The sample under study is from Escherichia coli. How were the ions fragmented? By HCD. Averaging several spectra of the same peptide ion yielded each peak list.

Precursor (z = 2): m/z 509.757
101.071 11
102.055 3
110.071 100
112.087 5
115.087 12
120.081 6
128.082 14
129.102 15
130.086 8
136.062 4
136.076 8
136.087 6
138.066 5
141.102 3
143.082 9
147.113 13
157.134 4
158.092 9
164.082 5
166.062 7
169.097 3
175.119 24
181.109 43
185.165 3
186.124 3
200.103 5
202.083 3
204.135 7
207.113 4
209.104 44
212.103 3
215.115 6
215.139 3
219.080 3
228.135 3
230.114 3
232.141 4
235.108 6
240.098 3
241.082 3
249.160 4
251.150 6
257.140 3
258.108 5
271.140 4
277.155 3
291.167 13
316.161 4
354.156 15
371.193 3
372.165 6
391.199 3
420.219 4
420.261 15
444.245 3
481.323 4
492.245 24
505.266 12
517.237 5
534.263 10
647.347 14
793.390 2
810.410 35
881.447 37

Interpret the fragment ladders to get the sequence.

A precursor at m/z 509.757 with charge 2+ means a neutral mass of 1017.499 Da.

y-ion series, C-terminus onward, starting at 19.018 (water plus a proton):
y1 175.119: +156.101 = R
y2 232.141: +57.022 = G
y4 420.219: +188.078 = a mass that would fit G + M, or S + T
y5 534.263: +114.044 = N
y6 647.347: +113.084 = L/I
y7 810.410: +163.063 = Y
y8 881.447: +71.037 = A
Difference between MH+ and the last y ion: 137.06 = H

b series, reading in from the N-terminus, initial value a proton (1.007):
b2 209.104: +208.097 = a mass that would fit A + H
b3 372.165: +163.061 = Y

Partial sequence: HAYLN[gap 188.078]GR. Any L could be I.

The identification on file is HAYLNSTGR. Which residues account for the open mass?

The gap of 188.078 is ST, calculated 188.080.
The peptide's calculated mass is 1017.499 Da.

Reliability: high
Marked peaks: {"y1": 175.119, "y2": 232.141, "y4": 420.219, "y5": 534.263, "y6": 647.347, "y7": 810.410, "y8": 881.447, "b2": 209.104, "b3": 372.165, "y1-17": 158.092, "y2-17": 215.115, "y3-17": 316.161, "y5-17": 517.237, "y7-17": 793.390, "b3-18": 354.156, "a2": 181.109, "internal NS": 202.083, "internal AY-28": 207.113, "internal LN": 228.135, "internal AY": 235.108, "internal YL-28": 249.160, "internal YL": 277.155, "internal YLN": 391.199, "imm H": 110.071, "imm R-17": 112.087, "imm Y": 136.076}